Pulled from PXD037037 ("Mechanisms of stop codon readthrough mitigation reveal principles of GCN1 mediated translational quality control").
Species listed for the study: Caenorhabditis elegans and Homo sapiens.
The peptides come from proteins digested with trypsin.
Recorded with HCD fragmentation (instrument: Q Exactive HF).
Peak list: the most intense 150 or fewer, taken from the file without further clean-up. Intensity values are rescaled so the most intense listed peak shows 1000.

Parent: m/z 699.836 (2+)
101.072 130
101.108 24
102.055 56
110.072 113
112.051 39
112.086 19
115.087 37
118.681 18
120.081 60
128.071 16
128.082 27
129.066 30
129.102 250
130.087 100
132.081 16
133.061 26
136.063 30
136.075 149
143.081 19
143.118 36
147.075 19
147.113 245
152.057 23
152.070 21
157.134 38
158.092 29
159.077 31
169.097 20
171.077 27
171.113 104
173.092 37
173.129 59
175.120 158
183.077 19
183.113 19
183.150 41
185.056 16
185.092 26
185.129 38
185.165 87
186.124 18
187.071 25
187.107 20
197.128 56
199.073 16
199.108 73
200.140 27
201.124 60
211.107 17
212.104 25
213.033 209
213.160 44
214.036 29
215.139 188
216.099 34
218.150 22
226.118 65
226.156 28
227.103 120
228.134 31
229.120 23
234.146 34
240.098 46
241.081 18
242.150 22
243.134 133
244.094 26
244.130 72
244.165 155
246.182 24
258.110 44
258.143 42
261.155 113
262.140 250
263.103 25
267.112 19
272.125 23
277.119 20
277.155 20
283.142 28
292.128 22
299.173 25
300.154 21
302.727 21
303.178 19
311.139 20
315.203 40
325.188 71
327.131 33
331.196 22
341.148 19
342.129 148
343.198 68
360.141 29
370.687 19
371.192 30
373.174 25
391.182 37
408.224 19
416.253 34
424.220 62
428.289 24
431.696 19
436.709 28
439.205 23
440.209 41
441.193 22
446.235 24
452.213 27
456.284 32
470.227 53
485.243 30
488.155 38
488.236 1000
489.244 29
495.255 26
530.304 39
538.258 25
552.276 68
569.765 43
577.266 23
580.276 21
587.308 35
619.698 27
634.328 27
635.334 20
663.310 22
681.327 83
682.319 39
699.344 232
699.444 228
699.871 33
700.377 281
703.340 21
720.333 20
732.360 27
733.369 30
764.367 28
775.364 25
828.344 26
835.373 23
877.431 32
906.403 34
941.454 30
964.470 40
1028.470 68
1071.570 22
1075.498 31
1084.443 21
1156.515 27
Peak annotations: 129.10 y1-H2O | 147.11 y1 | 215.14 a2 | 136.08 Imm-Y | 243.13 b2 | 101.07 Imm-Q | 261.16 y2 | 130.09 y1-NH3 | 681.33 y6 | 244.13 y2-NH3 | 1028.47 y9 | 343.20 a3 | 552.28 y5 | 424.22 y3 | 102.06 Imm-E | 240.10 internal EGA-H2O | 258.11 internal EGA | 569.77 y10-H2O(2+) | 440.21 b4-H2O | 964.47 y9-CH4SO | 371.19 b3 | 1156.52 y10 | 828.34 y7 | 495.26 y4 | 101.11 Imm-K | 663.31 y6-H2O | 441.19 b4-NH3 | 292.13 internal GAY
Peptide matches: {"IEQSLM(ox)EGAYNK": "very high, 99%"}
Modified residues: oxidation on M6; Explained intensity: 26%; Source protein: 26S proteasome non-ATPase regulatory subunit 8 (rpn-12, Q23449); Protein positions: 133-144; Organism: Caenorhabditis elegans; Neutral mass: 1397.657 Da